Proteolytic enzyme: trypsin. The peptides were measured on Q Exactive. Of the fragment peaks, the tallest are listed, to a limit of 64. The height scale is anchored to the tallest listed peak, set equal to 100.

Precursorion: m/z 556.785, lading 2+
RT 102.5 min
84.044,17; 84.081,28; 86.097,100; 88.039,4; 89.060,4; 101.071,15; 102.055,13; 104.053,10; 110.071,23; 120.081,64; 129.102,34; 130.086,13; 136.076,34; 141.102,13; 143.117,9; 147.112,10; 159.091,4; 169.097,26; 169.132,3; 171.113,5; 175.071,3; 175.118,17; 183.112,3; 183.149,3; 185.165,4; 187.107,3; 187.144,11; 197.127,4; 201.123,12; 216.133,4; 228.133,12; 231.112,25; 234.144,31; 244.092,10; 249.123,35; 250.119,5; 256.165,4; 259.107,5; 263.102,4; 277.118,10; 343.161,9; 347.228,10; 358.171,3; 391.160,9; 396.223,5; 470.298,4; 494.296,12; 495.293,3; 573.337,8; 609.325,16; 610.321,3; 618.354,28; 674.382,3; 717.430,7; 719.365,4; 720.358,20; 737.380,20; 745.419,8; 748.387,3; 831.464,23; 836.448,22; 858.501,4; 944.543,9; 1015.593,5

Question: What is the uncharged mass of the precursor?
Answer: The neutral mass is 1111.555 Da, from (m/z − 1.00728) × 2.

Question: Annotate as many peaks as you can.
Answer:
* 86.097 = immonium L/I
* 120.081 = immonium F
* 249.123 = a2
* 129.102 = y1-H2O
* 234.144 = y2
* 84.081 = immonium K-NH3
* 836.448 = y7
* 737.380 = y6
* 720.358 = y6-NH3
* 84.044 = immonium E-H2O
* 609.325 = y5
* 101.071 = immonium Q
* 130.086 = y1-NH3
* 102.055 = a1
* 228.133 = int VQ
* 201.123 = int LS
* 494.296 = y4
* 147.112 = y1
* 277.118 = b2
* 244.092 = int QD
* 347.228 = y3
* 391.160 = int QDF
* 343.161 = int VQD
* 259.107 = b2-H2O
* 263.102 = int DF
* 216.133 = y2-H2O
* 719.365 = y6-H2O
* 88.039 = immonium D
* 183.112 = int LS-H2O

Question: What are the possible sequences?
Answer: EFVQDFLSK, 99%

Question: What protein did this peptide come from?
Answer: RDH12 (MEDL_61285, A0A8S3UV66), residues 67 to 75; it is shared, with other genes numbering 1.

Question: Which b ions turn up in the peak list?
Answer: b2.

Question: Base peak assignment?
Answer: m/z 86.097 = immonium L/I; the immonium ion of leucine or isoleucine.